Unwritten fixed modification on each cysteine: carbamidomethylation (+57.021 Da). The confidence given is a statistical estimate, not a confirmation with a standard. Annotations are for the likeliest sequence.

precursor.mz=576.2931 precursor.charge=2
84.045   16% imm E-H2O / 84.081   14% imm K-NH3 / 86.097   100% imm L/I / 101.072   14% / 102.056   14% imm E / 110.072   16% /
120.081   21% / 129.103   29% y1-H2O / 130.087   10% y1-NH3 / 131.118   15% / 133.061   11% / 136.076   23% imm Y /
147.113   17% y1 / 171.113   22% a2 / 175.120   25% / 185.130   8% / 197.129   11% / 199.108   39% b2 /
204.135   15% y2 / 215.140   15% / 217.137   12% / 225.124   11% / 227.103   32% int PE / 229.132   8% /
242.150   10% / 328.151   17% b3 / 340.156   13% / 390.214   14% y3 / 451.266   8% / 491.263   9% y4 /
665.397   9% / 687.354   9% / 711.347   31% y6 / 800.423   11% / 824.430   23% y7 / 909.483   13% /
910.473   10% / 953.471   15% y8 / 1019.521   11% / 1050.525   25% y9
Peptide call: TPEIGYTWGK
Assignment confidence: strong
Also possible: none found
Modifications: none
Monoisotopic mass: 1150.5659 Da
Precursor error: +5.0 ppm
Intensity explained: 64%
Protein match: xanthine dehydrogenase (SMACR_04084, A0A8S8ZLZ7)
Position in protein: 1162-1171
Species: Sordaria macrospora

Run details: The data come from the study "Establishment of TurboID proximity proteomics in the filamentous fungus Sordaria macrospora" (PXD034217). Source organism: Sordaria macrospora. The protease used was trypsin. Measured on Q Exactive HF. Note that fragments of known charge are reported as if singly charged.